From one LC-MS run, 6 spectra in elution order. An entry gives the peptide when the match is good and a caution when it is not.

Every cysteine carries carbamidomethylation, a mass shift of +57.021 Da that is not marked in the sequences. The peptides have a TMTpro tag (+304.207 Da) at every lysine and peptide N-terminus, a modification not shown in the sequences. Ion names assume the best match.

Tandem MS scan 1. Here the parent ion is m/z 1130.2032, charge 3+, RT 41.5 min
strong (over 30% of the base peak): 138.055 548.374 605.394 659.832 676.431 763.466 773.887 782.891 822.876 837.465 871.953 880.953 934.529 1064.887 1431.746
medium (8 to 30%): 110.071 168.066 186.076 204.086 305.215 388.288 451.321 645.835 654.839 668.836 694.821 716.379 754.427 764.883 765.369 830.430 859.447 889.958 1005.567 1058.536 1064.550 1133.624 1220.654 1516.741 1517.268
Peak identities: 451.321 = y1 +K | 548.374 = y2 +P | 605.394 = y3 +G | 676.431 = y4 +A | 763.466 = y5 +S | 934.529 = y7 +GN | 1005.567 = y8 +A | 1133.624 = y10 +GA | 1220.654 = y11 +S | 1431.746 = y13 +PN | 716.379 = y13^2 | 871.953 = y16-H3PO4^2 | 754.427 = b4-H3PO4 | 668.836 = b10-H3PO4^2 | 765.369 = b11-H2O^2 | 782.891 = b12-H3PO4^2 | 822.876 = b12-H2O^2 | 110.071 = imm. H | 305.215 = tag ion
Best hit: S[+79.9663]RSHTSEGAHLDIT[+79.9663]PNSGAAGNSAGPK selected as M+1
Posterior probability: 35%
Lower-ranked matches: SRS[+79.9663]HTSEGAHLDIT[+79.9663]PNSGAAGNSAGPK selected as M+1, probability 20%; SRSHTS[+79.9663]EGAHLDIT[+79.9663]PNSGAAGNSAGPK selected as M+1, probability 15%; SRSHT[+79.9663]SEGAHLDIT[+79.9663]PNSGAAGNSAGPK selected as M+1, probability 10%
Neutral mass: 3387.588 Da (M+1 peak)

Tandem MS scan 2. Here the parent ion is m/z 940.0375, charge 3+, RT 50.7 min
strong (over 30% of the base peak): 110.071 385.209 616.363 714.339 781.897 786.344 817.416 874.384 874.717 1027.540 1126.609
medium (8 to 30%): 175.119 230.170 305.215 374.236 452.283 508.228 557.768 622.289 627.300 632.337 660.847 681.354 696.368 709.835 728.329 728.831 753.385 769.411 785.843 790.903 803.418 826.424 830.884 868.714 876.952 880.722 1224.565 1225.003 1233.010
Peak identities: 175.119 = y1 +R | 769.411 = y5 | 385.209 = y5^2 | 557.768 = y8^2 +TED | 622.289 = y9^2 +E | 452.283 = b1 +F | 681.354 = b3 +ND | 728.329 = y11-H3PO4^2 | 785.843 = y12-H3PO4^2 | 305.215 = tag ion | 728.831 = y11-H3PO4^2+i | 786.344 = y12-H3PO4^2+i
Best hit: FNDS[+79.9663]EGDDT[+79.9663]EETEDYRQFR selected as M+1
Posterior probability: 85%
PTMs: phosphorylation on S4 and phosphorylation on T9
Bond coverage: 6 of 18
Protein match: Bcl-2-associated transcription factor 1 (BCLAF1, Q9NYF8)
Position in protein: 394-412
Neutral mass: 2817.091 Da (M+1 peak)

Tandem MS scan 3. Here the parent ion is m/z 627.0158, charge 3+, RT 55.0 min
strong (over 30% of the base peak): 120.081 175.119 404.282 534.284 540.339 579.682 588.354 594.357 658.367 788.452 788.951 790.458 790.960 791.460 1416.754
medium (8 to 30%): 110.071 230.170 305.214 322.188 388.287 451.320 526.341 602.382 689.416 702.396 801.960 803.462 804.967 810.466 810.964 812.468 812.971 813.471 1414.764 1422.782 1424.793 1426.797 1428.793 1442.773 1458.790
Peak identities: 175.119 = y1 +R | 322.188 = y2 +F | 534.284 = b2 +ND | 540.339 = b4^2 +IK | 702.396 = y6-H3PO4 | 1442.773 = y9-H2O | 594.357 = precursor-H3PO4^3 | 120.081 = imm. F | 305.214 = tag ion
Best hit: NDIKPLTS[+79.9663]FR
Posterior probability: 50%
Lower-ranked matches: NDIKPLT[+79.9663]SFR, probability 15%
Neutral mass: 1878.026 Da

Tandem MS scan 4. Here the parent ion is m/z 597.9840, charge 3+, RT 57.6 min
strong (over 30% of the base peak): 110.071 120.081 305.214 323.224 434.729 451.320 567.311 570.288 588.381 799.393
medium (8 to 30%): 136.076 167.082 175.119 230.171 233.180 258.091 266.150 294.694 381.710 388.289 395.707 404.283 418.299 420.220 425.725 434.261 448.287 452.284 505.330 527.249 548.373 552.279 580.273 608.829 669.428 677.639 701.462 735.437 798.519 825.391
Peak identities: 451.320 = y1 +K | 588.381 = y2 +H | 294.694 = y2^2 | 701.462 = y3 +L | 798.519 = y4 +P | 448.287 = y5^2 +P | 452.284 = b1 +F | 567.311 = b2 +D | 799.393 = b4-H3PO4 | 110.071 = imm. H | 120.081 = imm. F | 136.076 = imm. Y | 305.214 = tag ion
Best hit: FDYS[+79.9663]PPLHK
Posterior probability: 99%
PTMs: phosphorylation on S4
Bond coverage: 7 of 8
Protein match: Bcl-2-associated transcription factor 1 (BCLAF1, Q9NYF8)
Position in protein: 509-517
Neutral mass: 1790.930 Da

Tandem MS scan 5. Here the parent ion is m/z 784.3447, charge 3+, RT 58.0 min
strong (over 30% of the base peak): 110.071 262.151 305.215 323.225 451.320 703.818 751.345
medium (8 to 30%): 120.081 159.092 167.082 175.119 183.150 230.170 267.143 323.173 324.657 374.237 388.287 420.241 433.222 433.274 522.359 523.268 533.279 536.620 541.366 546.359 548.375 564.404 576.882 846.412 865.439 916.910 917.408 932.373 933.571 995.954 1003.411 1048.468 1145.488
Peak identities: 175.119 = y1 +R | 262.151 = y2 +S | 533.279 = y4 +RD | 267.143 = y4^2 | 324.657 = y5^2 +D | 703.818 = y12^2 | 420.241 = b1 +D | 932.373 = y8-NH3 | 1003.411 = y9-NH3 | 916.910 = y16-H3PO4^2 | 846.412 = b5-H3PO4 | 995.954 = b15-H3PO4^2 | 751.345 = precursor-H3PO4^3 | 159.092 = imm. W | 305.215 = tag ion | 917.408 = y16-H3PO4^2+i
Best hit: DELS[+79.9663]DWSLAGEDDRDSR selected as M+1
Posterior probability: 90%
PTMs: phosphorylation on S4
Bond coverage: 6 of 16
Protein match: RNA-binding protein FXR1 (FXR1, P51114)
Position in protein: 417-433
Neutral mass: 2350.012 Da (M+1 peak)

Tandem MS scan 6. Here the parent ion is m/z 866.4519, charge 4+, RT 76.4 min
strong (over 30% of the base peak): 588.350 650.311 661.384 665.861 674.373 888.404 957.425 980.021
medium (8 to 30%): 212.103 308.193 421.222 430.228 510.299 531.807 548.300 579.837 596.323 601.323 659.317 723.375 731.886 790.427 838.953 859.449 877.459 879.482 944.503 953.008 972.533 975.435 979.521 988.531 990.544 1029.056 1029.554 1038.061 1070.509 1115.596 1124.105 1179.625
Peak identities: 531.807 = y8^2 | 588.350 = y9^2 +I | 674.373 = y11^2 +GD | 731.886 = y12^2 +N[+0.9840] | 838.953 = y14^2 +TL | 953.008 = y16^2 +EV | 988.531 = y17^2 +A | 1038.061 = y18^2 +V | 1124.105 = y20^2 +TA | 888.404 = b5 | 975.435 = b6 +S | 579.837 = y9-NH3^2 | 665.861 = y11-NH3^2 | 723.375 = y12-NH3^2 | 879.482 = y15-H2O^2 | 944.503 = y16-NH3^2 | 979.521 = y17-H2O^2 | 980.021 = y17-NH3^2 | 1029.056 = y18-H2O^2 | 1029.554 = y18-NH3^2 | 1115.596 = y20-NH3^2 | 1179.625 = y21-NH3^2 | 548.300 = b3-H3PO4 | 661.384 = b4-H3PO4 | 790.427 = b5-H3PO4 | 877.459 = b6-H3PO4 | 957.425 = b6-H2O | 990.544 = b7-H3PO4 | 1070.509 = b7-H2O | 430.228 = int(SLQT)
Best hit: SSS[+79.9663]LESLQTAVAEVTLN[+0.9840]GDIPFHRPRPR
Posterior probability: 90%
PTMs: phosphorylation on S3 and deamidation on N17
Bond coverage: 11 of 27
Protein match: Partitioning defective 3 homolog (PARD3, Q8TEW0)
Position in protein: 887-914
Neutral mass: 3461.778 Da

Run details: Derived from Homo sapiens. Sample conditions: strain: HEC-50B; material: cells; time: 12 days culture; extract: phosphopeptides (Fe-NTA enrichment); mixed conditions: wild type and MAPK14 knockout, 2D monolayer and 3D spheroid; fraction: 2. The digesting enzyme was trypsin. The measurements used Orbitrap Exploris 480 as the mass spectrometer and HCD for fragmentation.